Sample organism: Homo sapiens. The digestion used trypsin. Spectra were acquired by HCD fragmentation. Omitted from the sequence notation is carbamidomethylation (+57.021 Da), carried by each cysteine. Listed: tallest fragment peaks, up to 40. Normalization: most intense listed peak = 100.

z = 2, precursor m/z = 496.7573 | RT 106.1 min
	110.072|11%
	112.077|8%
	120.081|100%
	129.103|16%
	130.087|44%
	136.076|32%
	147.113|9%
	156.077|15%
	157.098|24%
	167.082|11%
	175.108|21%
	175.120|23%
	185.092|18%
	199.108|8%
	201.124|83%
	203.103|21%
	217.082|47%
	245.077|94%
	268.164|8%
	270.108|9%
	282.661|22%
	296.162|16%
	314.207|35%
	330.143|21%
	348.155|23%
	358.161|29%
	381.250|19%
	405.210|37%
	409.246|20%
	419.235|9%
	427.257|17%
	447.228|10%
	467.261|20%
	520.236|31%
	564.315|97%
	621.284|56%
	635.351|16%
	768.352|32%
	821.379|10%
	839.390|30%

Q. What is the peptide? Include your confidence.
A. DELAPPTLH, probability 0.99

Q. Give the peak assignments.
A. {"110.072": "imm. H", "156.077": "y1+", "217.082": "a2+", "245.077": "b2+", "282.661": "y5++", "296.162": "PPT internal", "358.161": "b3+", "409.246": "PPTL internal", "467.261": "y4+", "564.315": "y5+", "635.351": "y6+"}

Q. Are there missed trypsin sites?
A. None were missed.

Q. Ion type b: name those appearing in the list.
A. b2 and b3.

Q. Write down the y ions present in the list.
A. y1, y4, y5 and y6.

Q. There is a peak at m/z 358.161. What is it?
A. The annotation at m/z 358.161 is b3+, which stands for the first 3 residues (DEL), charge 1+.